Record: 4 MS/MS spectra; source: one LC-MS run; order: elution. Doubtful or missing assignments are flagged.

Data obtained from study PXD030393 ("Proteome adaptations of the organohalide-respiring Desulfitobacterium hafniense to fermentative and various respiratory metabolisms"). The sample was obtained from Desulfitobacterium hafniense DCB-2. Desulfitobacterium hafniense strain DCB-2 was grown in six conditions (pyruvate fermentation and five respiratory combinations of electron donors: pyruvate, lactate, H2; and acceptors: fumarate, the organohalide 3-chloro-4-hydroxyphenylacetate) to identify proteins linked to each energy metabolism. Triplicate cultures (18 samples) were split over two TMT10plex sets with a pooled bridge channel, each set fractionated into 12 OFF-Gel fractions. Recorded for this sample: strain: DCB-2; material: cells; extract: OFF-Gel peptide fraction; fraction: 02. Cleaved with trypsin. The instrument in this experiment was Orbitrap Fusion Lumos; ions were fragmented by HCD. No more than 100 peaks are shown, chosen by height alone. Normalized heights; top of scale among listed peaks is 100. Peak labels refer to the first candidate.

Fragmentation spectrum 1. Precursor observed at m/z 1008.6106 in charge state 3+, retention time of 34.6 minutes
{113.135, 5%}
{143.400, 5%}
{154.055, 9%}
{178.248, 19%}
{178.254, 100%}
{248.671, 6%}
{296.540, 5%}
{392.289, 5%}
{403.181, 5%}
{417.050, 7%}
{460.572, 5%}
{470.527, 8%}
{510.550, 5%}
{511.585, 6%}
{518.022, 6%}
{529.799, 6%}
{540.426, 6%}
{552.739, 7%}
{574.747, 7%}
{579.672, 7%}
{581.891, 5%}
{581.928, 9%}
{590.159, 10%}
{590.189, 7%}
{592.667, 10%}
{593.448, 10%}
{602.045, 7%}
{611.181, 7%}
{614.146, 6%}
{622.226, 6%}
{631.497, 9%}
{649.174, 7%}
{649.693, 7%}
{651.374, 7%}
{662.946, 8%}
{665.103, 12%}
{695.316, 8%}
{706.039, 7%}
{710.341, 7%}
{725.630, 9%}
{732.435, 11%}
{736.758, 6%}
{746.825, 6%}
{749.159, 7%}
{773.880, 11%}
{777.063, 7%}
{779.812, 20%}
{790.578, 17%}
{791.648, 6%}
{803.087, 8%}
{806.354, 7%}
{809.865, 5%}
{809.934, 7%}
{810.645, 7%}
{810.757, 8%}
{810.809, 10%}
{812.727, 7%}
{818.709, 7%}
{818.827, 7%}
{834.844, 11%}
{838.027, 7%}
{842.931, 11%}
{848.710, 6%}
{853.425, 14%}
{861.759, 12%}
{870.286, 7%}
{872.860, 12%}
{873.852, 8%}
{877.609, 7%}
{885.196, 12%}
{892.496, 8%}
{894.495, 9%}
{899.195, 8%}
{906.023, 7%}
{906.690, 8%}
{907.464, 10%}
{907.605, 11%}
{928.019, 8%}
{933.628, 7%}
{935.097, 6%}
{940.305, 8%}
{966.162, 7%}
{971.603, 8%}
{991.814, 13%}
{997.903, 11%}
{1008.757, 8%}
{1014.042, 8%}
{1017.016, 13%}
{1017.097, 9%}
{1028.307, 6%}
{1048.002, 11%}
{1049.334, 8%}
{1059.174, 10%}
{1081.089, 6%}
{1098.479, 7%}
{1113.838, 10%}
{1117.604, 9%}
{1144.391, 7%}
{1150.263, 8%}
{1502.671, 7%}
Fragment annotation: no ion series assigned
Leading candidate: unassigned

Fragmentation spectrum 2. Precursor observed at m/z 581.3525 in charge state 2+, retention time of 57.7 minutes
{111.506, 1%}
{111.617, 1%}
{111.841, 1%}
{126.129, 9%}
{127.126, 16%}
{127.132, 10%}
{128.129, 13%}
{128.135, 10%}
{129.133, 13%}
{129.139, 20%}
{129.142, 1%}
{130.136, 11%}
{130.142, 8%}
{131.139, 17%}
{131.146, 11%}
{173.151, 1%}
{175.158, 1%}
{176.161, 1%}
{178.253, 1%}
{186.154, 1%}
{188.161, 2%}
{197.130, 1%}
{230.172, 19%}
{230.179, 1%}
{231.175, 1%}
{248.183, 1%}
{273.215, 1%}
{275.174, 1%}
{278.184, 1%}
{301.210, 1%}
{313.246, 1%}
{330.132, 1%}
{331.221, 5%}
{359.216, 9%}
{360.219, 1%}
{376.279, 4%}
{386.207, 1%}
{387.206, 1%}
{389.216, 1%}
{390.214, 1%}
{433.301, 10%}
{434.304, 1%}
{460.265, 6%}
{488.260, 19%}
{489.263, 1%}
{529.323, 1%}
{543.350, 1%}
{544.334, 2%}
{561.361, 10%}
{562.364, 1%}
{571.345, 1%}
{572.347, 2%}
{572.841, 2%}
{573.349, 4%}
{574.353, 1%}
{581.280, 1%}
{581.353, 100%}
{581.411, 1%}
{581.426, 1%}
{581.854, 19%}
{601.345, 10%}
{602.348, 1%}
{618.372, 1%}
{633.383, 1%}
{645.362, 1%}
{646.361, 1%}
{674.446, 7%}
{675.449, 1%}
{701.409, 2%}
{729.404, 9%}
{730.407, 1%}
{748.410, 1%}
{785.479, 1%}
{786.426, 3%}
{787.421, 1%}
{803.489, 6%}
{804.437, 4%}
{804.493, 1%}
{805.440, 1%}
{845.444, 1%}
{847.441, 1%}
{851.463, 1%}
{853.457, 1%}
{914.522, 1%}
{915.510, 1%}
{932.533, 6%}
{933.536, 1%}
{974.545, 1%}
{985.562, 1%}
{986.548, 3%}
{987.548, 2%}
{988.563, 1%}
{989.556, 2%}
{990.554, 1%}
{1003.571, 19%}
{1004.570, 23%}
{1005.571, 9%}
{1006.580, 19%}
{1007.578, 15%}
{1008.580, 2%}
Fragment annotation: no ion series assigned
Leading candidate: unidentified

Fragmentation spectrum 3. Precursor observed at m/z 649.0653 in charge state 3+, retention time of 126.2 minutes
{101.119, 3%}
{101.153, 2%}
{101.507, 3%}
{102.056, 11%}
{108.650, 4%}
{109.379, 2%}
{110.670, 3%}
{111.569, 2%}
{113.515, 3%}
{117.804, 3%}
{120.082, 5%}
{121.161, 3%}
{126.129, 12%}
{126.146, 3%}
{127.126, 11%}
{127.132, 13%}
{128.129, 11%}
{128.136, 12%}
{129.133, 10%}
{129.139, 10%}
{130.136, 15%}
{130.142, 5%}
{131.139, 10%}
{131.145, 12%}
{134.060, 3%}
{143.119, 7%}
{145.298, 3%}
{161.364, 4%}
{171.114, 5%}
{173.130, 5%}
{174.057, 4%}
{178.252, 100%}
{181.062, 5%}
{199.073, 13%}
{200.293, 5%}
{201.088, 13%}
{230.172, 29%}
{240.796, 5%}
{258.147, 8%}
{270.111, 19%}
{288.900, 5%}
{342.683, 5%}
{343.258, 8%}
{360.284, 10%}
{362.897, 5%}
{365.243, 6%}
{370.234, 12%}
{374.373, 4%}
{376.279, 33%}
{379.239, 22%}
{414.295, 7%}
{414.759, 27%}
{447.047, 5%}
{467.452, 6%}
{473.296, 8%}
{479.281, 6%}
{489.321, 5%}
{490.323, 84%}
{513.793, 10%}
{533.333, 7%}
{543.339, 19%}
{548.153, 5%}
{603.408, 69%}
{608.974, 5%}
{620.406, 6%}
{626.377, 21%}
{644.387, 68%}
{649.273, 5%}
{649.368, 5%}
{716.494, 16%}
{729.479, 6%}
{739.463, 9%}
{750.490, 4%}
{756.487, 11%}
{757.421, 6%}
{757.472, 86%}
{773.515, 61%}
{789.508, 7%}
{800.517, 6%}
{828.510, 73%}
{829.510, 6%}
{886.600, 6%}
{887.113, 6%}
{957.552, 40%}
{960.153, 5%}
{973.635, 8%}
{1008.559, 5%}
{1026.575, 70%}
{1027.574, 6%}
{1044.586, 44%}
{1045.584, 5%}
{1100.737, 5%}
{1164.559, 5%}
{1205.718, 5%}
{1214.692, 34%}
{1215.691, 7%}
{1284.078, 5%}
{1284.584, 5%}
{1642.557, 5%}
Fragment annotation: no ion series assigned
Leading candidate: no confident match

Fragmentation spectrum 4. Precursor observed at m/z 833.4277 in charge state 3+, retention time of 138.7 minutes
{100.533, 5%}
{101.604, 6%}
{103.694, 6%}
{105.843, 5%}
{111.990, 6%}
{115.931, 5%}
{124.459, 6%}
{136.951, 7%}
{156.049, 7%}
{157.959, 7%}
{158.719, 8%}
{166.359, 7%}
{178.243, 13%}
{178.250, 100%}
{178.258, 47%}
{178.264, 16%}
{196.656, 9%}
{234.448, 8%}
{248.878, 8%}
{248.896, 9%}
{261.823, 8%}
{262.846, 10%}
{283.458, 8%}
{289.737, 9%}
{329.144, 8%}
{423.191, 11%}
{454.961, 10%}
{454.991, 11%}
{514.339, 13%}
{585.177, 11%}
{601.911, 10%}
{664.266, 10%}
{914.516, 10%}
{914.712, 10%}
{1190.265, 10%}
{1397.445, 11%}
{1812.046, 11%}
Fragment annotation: no ion series assigned
Leading candidate: no confident match